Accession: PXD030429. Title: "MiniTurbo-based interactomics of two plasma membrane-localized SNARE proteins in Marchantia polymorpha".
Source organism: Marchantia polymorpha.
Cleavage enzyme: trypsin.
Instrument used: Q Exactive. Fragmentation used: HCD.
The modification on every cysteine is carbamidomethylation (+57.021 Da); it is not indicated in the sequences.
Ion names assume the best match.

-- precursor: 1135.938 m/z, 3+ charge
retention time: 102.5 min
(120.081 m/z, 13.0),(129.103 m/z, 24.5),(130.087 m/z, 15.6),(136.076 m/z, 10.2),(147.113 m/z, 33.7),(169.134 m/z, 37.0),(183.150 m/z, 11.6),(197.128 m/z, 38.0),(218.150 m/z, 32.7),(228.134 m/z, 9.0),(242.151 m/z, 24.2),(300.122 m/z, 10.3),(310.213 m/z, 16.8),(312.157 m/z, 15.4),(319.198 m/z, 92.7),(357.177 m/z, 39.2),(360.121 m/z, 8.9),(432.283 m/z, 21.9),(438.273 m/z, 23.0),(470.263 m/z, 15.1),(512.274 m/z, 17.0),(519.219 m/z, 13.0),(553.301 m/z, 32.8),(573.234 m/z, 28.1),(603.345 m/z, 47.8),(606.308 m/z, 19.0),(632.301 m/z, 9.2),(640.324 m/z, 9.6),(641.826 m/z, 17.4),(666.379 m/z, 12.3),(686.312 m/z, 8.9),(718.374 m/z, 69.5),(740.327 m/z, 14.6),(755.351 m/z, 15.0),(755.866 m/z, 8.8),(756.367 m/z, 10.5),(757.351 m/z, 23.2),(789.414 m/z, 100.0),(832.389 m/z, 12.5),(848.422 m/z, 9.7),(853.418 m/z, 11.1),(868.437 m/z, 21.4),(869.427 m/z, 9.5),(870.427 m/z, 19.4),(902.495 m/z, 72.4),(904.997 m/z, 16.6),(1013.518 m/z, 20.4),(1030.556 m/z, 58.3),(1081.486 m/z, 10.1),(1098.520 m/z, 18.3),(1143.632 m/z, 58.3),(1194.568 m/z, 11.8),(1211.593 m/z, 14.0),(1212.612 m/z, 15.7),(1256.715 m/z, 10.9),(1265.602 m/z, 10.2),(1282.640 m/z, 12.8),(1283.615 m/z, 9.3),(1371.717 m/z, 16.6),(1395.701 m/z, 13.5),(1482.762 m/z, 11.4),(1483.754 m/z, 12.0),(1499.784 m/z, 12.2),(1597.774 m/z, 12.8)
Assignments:
| m/z | ion |
|---|---|
| 789.414 | y8+ |
| 319.198 | y3+ |
| 902.495 | y9+ |
| 718.374 | y7+ |
| 1030.556 | y10+ |
| 1143.632 | y11+ |
| 603.345 | y6+ |
| 357.177 | internal LQD |
| 197.128 | internal PV |
| 169.134 | internal PV-CO |
| 147.113 | y1+ |
| 218.150 | y2+ |
| 573.234 | internal PM(ox)DNV |
| 129.103 | y1-H2O+ |
| 242.151 | internal LQ |
| 757.351 | b7+ |
| 438.273 | internal PVLQ |
| 432.283 | y4+ |
| 1013.518 | y10-NH3+ |
| 870.427 | b8+ |
| 1098.520 | b10+ |
| 310.213 | internal PVL |
| 904.997 | y17++ |
| 130.087 | y1-NH3+ |
| 470.263 | internal LQDI |
| 740.327 | b7-NH3+ |
| 1211.593 | b11+ |
| 1282.640 | b12+ |
| 1597.774 | b15+ |
| 666.379 | internal PVLQDI |
| 1499.784 | y14+ |
| 1483.754 | b14+ M+1 |
| 1194.568 | b11-NH3+ |
| 1482.762 | b14+ |
| 853.418 | b8-NH3+ |
| 1256.715 | y12+ |
| 1265.602 | b12-NH3+ |
| 1081.486 | b10-NH3+ |
| 228.134 | internal LN |
| 360.121 | internal PM(ox)D |
| 686.312 | internal PM(ox)DNVL |
Peptide matches:
1. LAPM(ox)DNVLNNLALSDPVLQDILQLADGNITAK	0.99
Theoretical neutral mass: 3404.7861 Da | Intensity explained: 78% | Neutral mass: 3404.792 Da | Order not fixed by the main ion series: L1-V7, L13-S14, P16-L18, Q19-D20, G27-N28